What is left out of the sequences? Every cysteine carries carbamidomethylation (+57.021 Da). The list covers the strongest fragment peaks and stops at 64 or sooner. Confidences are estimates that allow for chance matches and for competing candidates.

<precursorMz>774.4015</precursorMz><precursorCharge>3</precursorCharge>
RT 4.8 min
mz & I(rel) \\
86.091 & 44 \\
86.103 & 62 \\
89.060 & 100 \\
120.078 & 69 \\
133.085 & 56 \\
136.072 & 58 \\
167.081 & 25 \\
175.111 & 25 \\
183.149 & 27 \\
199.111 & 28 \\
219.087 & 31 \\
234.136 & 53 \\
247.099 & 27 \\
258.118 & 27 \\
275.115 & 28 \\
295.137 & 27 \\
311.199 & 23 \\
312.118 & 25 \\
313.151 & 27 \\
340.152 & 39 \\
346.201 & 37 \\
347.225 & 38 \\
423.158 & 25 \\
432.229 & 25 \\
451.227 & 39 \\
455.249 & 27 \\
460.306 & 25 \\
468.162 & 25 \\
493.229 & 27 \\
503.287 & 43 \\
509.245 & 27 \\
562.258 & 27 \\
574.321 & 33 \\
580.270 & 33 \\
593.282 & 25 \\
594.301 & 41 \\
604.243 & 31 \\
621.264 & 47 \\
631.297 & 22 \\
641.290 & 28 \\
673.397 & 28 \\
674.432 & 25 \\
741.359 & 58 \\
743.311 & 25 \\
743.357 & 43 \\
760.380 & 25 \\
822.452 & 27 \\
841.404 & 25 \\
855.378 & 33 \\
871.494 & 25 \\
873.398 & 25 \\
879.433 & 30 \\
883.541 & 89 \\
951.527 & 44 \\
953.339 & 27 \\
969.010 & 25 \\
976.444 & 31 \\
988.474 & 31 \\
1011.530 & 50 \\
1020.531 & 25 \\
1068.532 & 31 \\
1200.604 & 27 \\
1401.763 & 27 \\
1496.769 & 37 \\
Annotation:
  347.225 y3 +LSK
  460.306 y4 +I
  951.527 y8
  1401.763 y12
  1011.530 y17^2
  741.359 b13-H2O^2
Proposed sequence: VSLSIEQYEAIHEAYQILSK
Confidence in the match: tentative
Precursor neutral mass: 2320.183 Da

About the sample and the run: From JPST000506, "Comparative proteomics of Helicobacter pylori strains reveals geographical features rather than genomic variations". Sample conditions: organism: Helicobacter pylori. The digest was prepared with trypsin.